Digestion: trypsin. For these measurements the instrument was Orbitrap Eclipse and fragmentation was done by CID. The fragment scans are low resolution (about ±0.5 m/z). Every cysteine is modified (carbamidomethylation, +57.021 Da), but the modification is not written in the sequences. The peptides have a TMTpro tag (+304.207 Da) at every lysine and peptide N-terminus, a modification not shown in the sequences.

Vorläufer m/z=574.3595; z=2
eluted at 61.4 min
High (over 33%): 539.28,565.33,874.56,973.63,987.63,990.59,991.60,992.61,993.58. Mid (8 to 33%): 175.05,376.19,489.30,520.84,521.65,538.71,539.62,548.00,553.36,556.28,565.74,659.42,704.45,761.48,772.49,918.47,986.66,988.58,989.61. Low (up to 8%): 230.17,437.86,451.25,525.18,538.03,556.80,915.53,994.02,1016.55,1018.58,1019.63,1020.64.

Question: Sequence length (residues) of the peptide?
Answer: Residue count: 9.

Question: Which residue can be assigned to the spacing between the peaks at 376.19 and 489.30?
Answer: The gap amounts to 113.11; the matching residue is leucine or isoleucine (L/I) at residue mass 113.08.

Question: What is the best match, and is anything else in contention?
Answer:
* ALSGAGLVR [99%]

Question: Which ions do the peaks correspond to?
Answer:
- 175.05: y1
- 659.42: y7
- 772.49: y8
- 376.19: b1
- 489.30: b2
- 704.45: b5
- 761.48: b6
- 874.56: b7
- 973.63: b8
- 565.33: precursor-H2O^2+

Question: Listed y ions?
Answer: y1, y7 and y8.

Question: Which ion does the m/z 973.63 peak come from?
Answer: That peak, m/z 973.63, is b8: the first 8 residues (ALSGAGLV), charge 1+.